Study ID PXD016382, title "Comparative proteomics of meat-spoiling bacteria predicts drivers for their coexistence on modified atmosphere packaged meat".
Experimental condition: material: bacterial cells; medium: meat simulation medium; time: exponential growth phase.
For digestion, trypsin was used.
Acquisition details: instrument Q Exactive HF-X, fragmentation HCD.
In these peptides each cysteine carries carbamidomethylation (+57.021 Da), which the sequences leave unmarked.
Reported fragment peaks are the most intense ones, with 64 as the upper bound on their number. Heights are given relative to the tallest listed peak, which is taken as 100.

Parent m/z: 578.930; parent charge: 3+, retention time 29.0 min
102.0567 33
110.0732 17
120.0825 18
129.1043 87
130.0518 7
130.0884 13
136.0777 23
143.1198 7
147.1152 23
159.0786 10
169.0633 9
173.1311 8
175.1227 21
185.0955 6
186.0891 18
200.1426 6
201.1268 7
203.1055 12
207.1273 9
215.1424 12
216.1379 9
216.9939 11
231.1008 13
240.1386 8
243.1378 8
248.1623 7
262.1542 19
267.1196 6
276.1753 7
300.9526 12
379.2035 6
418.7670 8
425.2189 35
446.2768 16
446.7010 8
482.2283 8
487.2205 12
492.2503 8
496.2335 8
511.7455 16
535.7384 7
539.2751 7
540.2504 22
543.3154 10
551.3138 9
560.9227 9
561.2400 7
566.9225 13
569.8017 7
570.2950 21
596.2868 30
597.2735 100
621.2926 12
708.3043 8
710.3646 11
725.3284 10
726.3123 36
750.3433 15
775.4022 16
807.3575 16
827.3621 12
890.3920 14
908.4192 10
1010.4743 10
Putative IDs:
#1 KFSEEEGTTEGN[Deamidated]YSR [almost certain]
Mods: deamidation on N12
Theoretical neutral mass: 1733.7380 Da
Intensity explained: 43%
Backbone bonds with an ion: 12 of 14
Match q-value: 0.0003
Order not fixed by the main ion series: K1-F2, S3-E4
Assignments:
m/z 102.06: immonium E
m/z 120.08: immonium F
m/z 136.08: immonium Y
m/z 175.12: y1
m/z 262.15: y2
m/z 276.18: b2
m/z 425.22: y3
m/z 492.25: b4
m/z 496.23: b9-H2O²⁺
m/z 540.25: y4
m/z 561.24: b10-NH3²⁺
m/z 597.27: y5
m/z 621.29: b5
m/z 708.30: y6-H2O
m/z 726.31: y6
m/z 750.34: b6
m/z 807.36: b7
m/z 827.36: y7
m/z 890.39: b8-H2O
m/z 908.42: b8